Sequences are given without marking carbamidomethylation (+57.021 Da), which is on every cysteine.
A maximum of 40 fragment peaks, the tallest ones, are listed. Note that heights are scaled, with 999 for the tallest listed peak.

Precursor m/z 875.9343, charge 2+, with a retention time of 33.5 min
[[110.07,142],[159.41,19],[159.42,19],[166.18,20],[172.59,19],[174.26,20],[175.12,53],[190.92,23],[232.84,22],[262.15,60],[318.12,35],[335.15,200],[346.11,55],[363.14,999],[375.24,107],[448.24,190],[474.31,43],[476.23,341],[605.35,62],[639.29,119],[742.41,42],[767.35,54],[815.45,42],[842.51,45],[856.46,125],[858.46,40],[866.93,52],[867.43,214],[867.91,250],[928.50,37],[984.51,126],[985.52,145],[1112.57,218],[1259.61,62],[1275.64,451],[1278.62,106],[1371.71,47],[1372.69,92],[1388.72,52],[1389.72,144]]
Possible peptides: {"(-17.03)-QNHIYQQNHMVLSR": "very high, 99%"}
Monoisotopic mass: 1749.8369 Da
Precursor mass error: +9.8 ppm
Matched intensity: 79%
Bonds covered: 11 of 13
Organism: Homo sapiens
Observed mass: 1749.854 Da
Order not fixed by the main ion series: Q1-H3
Peaks accounted for: 363.14 (b3) | 1275.64 (y10) | 476.23 (b4) | 1112.57 (y9) | 867.43 (prec-NH3(2+)) | 335.15 (a3) | 448.24 (a4) | 985.52 (y8 M+1) | 110.07 (H immonium) | 984.51 (y8) | 856.46 (y7) | 639.29 (b5) | 375.24 (y3) | 605.35 (y5) | 262.15 (y2) | 346.11 (b3-NH3) | 767.35 (b6) | 175.12 (y1) | 1388.72 (y11) | 866.93 (prec-H2O(2+)) | 474.31 (y4) | 742.41 (y6)

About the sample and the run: This one is from Homo sapiens. Protease used: trypsin. MS/MS fragmentation: HCD.